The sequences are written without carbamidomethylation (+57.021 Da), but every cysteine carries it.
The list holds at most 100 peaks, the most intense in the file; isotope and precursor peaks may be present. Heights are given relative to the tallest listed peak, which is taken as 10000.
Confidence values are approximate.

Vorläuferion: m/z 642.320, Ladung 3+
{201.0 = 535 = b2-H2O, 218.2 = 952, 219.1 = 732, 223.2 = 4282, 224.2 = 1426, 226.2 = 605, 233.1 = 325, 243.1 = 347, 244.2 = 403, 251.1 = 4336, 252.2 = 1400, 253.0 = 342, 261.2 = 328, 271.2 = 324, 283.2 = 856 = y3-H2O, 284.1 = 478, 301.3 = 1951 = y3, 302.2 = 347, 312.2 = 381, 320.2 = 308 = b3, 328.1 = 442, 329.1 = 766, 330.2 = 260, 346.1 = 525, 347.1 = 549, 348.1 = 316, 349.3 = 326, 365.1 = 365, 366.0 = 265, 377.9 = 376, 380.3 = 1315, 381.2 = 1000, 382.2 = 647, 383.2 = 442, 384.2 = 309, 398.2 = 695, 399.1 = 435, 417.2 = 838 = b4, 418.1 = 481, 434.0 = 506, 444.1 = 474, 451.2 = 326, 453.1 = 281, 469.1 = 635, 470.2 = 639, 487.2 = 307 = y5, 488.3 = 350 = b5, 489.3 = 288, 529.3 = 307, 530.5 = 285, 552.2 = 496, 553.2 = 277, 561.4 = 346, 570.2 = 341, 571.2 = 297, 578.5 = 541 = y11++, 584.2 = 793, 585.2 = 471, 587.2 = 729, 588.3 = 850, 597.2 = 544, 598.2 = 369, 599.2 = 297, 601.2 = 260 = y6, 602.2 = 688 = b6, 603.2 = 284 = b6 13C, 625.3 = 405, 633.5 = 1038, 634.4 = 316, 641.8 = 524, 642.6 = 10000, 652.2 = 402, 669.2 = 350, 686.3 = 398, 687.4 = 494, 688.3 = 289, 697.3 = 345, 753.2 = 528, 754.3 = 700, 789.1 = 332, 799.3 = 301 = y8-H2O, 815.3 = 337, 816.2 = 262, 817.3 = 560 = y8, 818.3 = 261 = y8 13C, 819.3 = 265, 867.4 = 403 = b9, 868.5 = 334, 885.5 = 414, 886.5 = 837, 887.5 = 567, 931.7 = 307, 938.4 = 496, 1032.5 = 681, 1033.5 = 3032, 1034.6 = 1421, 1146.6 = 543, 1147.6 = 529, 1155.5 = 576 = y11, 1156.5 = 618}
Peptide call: FATPANPAPQLSENGEPGK
Assignment confidence: 0.99
Lower-ranked matches: nothing close
Formula: C84H129N23O29; Calculated monoisotopic mass: 1923.9327 Da; Intensity explained: 13%; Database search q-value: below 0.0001; Organism: Bacillus subtilis; Measured neutral mass: 1923.938 Da

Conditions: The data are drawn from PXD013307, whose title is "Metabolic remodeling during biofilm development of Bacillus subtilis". Sample source (organism): Bacillus subtilis subsp. subtilis NCIB 3610 = ATCC 6051 = DSM 10. Experimental condition: strain: NCIB 3610; material: pellicle biofilm cells; time: 28 h. The protease used was trypsin. These are HCD spectra. The fragment scans are low resolution (about ±0.5 m/z).